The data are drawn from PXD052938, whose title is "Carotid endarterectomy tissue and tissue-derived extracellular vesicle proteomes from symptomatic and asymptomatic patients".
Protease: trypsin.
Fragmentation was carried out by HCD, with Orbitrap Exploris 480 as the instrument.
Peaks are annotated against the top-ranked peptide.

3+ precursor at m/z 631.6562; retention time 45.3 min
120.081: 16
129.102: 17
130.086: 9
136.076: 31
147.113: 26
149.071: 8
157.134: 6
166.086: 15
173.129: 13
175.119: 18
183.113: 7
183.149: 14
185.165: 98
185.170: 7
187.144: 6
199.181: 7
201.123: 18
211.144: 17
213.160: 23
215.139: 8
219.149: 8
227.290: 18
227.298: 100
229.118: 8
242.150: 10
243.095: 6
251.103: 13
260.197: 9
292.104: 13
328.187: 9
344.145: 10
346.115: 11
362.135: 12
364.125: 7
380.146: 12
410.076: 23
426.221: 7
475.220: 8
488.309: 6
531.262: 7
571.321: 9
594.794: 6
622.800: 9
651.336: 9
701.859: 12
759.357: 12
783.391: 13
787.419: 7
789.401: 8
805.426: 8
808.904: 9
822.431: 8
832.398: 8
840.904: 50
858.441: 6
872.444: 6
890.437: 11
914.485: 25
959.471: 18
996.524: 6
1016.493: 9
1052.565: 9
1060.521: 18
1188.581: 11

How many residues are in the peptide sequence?
16 residues in total.

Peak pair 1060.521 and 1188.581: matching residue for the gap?
Measured gap 128.060 versus residue mass 128.059: a match to glutamine (Q).

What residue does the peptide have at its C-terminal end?
The residue is arginine (R).

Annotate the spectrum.
y1+ +R (175.119), y3+ +NH (426.221), y6+ +SM[Oxidation]V (759.357), y7+ +L (872.444), y8+ +S (959.471), y9+ +T (1060.521), y10+ +Q (1188.581), y10++ (594.794), y11++ +L (651.336), y12++ +T (701.859), y13++ +Y (783.391), y14++ +D (840.904), y15++ +V (890.437), b2+ +LV (213.160), b3+ +D (328.187), y9-CH4SO+ (996.524), y14-CH4SO++ (808.904), y14-NH3++ (832.398), y15-CH4SO++ (858.441), a2+ (185.165), internal DYT-H2O (362.135), internal DYT (380.146), imm. Y (136.076)

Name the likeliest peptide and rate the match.
LVDYTLQTSLSM[Oxidation]VNHR (confidence 0.99)

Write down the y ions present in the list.
y1, y3, y6, y7, y8, y9, y10, y11, y12, y13, y14 and y15.